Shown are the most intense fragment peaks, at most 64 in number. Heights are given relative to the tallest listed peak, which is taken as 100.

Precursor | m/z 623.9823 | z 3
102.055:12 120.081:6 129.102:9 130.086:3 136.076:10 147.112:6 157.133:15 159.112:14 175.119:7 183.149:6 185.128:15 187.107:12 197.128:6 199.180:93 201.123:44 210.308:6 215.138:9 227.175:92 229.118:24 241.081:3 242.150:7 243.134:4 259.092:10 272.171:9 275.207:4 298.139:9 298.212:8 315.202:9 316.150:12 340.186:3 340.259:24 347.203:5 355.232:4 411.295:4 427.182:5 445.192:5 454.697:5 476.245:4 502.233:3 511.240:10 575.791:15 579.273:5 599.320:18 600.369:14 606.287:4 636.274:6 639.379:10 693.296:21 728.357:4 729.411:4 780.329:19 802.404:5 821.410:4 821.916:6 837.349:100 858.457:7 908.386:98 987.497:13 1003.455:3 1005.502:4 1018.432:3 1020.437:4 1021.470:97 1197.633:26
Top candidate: VESVEEPIEEEPVEKK (0.99)
Modified residues: none
Chemical formula: C81H132N18O32
Theoretical neutral mass: 1868.9255 Da
Mass error: -0.2 ppm
Explained intensity: 21%
Bonds covered: 10 of 15
Neutral mass: 1868.925 Da
Stretches of unproven order: V1-E2, P7-I8, P12-E14
Annotated peaks: 147.11 [y1 +K], 275.21 [y2 +K], 600.37 [y5 +PVE], 729.41 [y6 +E], 858.46 [y7 +E], 987.50 [y8 +E], 1197.63 [y10 +PI], 599.32 [y10^2], 728.36 [y12^2 +EE], 821.41 [y14^2 +SV], 229.12 [b2 +VE], 316.15 [b3 +S], 129.10 [y1-H2O], 130.09 [y1-NH3], 298.14 [b3-H2O], 201.12 [a2], 102.06 [E immonium], 821.92 [y14^2 isotope]

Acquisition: Source species: Actinia fragacea. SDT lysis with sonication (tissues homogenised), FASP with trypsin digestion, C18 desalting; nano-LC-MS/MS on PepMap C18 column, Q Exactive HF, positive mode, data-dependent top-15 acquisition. The sample: material: nematocysts; extract: SDT buffer protein extract, trypsin digest. Enzyme: trypsin. Data acquired on Q Exactive HF.